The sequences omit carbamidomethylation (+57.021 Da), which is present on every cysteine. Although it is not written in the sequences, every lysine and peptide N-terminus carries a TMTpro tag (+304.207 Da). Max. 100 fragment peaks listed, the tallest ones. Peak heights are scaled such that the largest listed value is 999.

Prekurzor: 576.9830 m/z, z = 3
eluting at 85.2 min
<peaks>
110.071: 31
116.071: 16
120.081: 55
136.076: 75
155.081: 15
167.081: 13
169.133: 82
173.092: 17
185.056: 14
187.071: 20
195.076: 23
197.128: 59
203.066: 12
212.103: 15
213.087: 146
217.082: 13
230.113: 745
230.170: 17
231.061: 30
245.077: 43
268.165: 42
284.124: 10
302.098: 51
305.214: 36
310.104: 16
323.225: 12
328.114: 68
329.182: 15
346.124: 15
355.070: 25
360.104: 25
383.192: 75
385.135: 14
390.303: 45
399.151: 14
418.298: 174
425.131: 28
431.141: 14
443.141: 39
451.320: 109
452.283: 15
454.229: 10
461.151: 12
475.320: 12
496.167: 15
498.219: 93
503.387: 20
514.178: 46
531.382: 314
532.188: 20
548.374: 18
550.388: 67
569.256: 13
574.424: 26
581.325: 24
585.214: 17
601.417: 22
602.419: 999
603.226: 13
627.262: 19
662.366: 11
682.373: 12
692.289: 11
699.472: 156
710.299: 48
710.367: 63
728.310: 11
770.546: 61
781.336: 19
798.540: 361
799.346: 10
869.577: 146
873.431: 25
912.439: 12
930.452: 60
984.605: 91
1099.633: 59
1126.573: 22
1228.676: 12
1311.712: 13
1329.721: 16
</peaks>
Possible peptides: {"LIAPVADDETAVPN": "secure"}
Formula: C70[13C]7H126N16[15N]2O26
Calculated mass: 1727.9266 Da
Precursor error: +0.3 ppm
Backbone bonds with an ion: 12 of 13
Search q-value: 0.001
Source protein: L-lactate dehydrogenase B chain (Ldhb, P42123)
Location: 8-21
Protein's organism: Rattus norvegicus
Observed mass: 1727.927 Da
Specificity: one end was not made by the enzyme
Fragment matches:
mz,ion
602.419,b3
230.113,y2
798.540,b5
531.382,b2
418.298,b1
699.472,b4
869.577,b6
213.087,y2-NH3
498.219,PVADD internal
984.605,b7
169.133,PV-CO internal
383.192,y4-NH3
328.114,DET-H2O internal
770.546,a5
197.128,PV internal
1099.633,b8
302.098,ADD internal
390.303,a1
245.077,DE internal
268.165,APV internal
305.214,tag ion
231.061,DD internal
574.424,a3
360.104,DDE internal
503.387,a2
187.071,AD internal
627.262,PVADDE internal
173.092,TA internal
1329.721,b10
155.081,TA-H2O internal
329.182,y3
346.124,DET internal
212.103,y2-H2O
431.141,ADDE internal
217.082,DE-CO internal
1311.712,b10-H2O
1228.676,b9
461.151,DDET internal
203.066,DD-CO internal
728.310,y7-NH3

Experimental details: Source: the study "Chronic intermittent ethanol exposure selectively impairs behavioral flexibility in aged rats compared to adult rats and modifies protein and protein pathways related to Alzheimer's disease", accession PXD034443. organism=Rattus norvegicus. Sample conditions: material: hippocampus; time: young adult (8 weeks old at start); tmt mix: ethanol gavage and water gavage rats; fraction: 20. Protease for the digest: trypsin. Mass spectrometer: Q Exactive HF.